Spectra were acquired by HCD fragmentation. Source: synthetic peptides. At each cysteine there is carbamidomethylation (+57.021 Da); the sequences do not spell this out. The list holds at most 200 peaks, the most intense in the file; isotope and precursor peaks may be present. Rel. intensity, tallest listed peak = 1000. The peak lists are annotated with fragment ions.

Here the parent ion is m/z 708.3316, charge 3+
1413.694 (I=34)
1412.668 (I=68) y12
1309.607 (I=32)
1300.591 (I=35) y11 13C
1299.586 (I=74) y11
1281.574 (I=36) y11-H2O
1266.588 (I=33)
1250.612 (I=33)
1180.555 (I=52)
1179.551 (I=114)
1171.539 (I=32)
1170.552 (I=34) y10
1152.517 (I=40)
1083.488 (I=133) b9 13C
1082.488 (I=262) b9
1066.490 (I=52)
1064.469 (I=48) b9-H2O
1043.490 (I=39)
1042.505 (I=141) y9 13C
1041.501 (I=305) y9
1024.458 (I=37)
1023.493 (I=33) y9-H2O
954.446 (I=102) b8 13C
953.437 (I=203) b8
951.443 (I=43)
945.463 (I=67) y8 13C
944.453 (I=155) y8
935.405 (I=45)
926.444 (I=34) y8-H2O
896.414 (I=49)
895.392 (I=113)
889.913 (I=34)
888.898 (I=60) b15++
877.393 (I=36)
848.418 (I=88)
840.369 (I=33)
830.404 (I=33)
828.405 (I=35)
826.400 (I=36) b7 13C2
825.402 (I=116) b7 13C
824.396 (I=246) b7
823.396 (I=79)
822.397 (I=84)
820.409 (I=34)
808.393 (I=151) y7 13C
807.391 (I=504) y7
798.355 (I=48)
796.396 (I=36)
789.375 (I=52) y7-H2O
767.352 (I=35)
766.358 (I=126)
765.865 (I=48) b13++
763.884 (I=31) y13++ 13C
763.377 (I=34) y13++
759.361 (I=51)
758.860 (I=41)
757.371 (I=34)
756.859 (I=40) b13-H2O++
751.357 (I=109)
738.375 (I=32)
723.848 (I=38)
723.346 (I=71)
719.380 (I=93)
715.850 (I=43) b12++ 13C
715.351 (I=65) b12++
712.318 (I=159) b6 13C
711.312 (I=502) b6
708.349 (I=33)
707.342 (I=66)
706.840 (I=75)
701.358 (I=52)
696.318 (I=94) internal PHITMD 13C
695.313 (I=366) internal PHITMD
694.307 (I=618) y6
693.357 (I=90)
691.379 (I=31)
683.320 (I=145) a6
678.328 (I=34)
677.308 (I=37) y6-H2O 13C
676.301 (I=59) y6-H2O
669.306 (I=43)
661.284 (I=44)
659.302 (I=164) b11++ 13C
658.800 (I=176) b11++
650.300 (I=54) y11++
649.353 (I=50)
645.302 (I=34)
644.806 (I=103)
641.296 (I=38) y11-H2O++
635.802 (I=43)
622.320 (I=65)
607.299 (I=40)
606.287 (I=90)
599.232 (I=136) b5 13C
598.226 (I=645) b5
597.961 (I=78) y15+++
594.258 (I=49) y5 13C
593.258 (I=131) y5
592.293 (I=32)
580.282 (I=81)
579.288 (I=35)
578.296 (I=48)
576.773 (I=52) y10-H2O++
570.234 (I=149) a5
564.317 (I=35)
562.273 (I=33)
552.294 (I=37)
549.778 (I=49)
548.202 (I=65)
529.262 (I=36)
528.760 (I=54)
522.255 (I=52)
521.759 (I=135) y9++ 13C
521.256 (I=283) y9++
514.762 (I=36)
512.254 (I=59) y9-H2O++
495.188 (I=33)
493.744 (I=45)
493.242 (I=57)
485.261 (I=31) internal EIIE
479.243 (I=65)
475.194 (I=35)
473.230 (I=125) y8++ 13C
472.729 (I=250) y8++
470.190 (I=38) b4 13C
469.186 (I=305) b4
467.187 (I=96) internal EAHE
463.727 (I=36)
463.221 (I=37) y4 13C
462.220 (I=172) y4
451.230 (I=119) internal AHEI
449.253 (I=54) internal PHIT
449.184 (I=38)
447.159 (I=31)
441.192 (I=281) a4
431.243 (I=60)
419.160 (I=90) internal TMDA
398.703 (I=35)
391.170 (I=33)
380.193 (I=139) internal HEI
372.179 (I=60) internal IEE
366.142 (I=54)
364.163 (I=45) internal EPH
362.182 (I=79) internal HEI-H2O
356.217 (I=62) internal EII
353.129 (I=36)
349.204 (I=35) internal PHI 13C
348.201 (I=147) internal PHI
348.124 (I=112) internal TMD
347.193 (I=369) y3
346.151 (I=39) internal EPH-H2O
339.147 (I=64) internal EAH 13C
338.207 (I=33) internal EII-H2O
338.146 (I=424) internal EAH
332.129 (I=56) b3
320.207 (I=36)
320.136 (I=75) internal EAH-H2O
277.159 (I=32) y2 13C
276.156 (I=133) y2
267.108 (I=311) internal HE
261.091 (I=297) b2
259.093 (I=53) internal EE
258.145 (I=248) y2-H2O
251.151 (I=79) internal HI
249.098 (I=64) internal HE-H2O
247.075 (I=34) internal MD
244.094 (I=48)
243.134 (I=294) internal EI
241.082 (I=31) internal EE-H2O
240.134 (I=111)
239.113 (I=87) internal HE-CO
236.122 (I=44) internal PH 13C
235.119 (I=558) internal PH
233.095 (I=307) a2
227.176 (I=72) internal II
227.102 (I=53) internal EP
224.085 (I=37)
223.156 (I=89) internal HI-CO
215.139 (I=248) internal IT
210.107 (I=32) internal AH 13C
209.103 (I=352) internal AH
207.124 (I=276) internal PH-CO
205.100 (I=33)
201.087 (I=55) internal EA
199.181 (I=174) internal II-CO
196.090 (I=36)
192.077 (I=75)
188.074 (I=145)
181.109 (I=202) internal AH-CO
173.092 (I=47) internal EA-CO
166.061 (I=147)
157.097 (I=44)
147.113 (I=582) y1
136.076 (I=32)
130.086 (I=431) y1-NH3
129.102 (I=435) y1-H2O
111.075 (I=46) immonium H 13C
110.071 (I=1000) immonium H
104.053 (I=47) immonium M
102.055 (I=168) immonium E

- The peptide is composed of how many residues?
  Length: 18 residues.

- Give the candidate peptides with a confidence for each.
  #1 MEAHEIIEEPHITMDAEK (confidence 0.99)